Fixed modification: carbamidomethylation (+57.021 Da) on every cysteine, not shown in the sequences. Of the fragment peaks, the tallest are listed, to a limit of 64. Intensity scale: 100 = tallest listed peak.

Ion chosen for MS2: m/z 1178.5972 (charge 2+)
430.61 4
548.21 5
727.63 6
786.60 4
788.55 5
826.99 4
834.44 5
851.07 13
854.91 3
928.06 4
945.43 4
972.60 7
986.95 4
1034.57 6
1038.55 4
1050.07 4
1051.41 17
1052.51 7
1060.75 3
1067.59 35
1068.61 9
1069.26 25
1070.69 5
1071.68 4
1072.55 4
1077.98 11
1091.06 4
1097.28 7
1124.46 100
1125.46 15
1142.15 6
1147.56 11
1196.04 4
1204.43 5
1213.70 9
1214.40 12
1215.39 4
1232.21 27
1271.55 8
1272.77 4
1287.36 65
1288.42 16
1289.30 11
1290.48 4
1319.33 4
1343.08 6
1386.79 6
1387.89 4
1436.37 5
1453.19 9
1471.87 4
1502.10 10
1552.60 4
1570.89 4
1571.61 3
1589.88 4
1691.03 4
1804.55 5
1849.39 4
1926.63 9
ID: GVTFFDTSDVYGPLANEILLGK
Assignment confidence: 0.90
Lower-ranked matches: nothing close
Mods: none
Elemental formula: C109H166N24O34
Explained intensity: 61%
Backbone bonds with an ion: 6 of 21
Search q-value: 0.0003
Organism: Oryza sativa
Observed mass: 2355.180 Da
Residues the ladder does not order: G1-T3, D6-V10, P13-I18, L19-K22
Fragment annotation:
y10	1067.59
y11	1124.46
y12	1287.36
y17	1804.55
y19++	1050.07
b10	1069.26
b11	1232.21
b18	1926.63
y15-NH3	1571.61
b10-H2O	1051.41
b11-H2O	1214.40
b15-H2O	1552.60
a11	1204.43
b10-H2O M+1	1052.51
y10 M+1	1068.61
y11 M+1	1125.46
b11-H2O M+1	1215.39
y12 M+1	1288.42

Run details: The biological source of the sample is Oryza sativa. Sample details: material: undifferentiated cultured cells; extract: tryptic digest; fraction: IEF fraction 1. Cleaved with trypsin. Instrument = LTQ Orbitrap. Fragment masses are of low resolution, good to about 0.5 m/z.